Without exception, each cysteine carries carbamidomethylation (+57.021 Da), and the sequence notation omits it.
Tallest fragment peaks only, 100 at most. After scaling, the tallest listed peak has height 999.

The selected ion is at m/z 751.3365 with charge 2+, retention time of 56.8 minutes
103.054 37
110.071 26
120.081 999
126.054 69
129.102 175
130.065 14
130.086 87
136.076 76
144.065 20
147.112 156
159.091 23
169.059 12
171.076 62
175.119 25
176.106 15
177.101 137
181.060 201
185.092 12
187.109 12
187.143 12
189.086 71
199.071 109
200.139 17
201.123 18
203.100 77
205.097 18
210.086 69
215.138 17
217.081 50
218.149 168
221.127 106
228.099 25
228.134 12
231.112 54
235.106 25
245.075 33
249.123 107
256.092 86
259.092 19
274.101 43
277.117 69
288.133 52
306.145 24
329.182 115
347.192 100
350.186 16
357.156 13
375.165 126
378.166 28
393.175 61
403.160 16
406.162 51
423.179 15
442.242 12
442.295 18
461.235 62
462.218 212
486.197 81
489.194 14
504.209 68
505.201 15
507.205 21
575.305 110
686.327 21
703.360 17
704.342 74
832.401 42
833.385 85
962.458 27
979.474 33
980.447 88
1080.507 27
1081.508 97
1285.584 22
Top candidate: ESGFTFEELN(deam)EAK, probability 0.98
Elemental formula: C66H96N14O26
Calculated monoisotopic mass: 1500.6620 Da
Matched intensity: 74%
Cleavages seen: 11 of 12
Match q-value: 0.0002
Protein match: Glutamate dehydrogenase (HMPREF9195_02299, A0AA87NKC4)
Location: 256-268
Residues the ladder does not order: E1-S2
Fragment ions: 120.081 imm(F); 129.102 y1-H2O; 130.086 y1-NH3; 147.112 y1; 177.101 int(GF-CO); 189.086 a2; 199.071 b2-H2O; 200.139 y2-H2O; 201.123 y2-NH3; 205.097 int(GF); 217.081 b2; 218.149 y2; 221.127 int(FT-CO); 231.112 int(FT-H2O); 245.075 int(N(deam)E); 249.123 int(FT); 256.092 b3-H2O; 259.092 int(EE); 274.101 b3; 277.117 int(FE); 288.133 int(GFT-H2O); 306.145 int(GFT); 329.182 y3-H2O; 347.192 y3; 378.166 int(TFE); 393.175 int(SGFT); 403.160 b4-H2O; 406.162 int(FEE); 462.218 y4; 504.209 b5-H2O; 507.205 int(TFEE); 575.305 y5; 686.327 y6-H2O; 704.342 y6; 833.385 y7; 962.458 y8-H2O; 980.447 y8; 1081.508 y9; 1285.584 y11

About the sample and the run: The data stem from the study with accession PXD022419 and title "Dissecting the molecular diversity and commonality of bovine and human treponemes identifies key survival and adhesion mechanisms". The sample: material: cell pellet. Peptides were produced with trypsin as the protease. The instrument in this experiment was Q Exactive.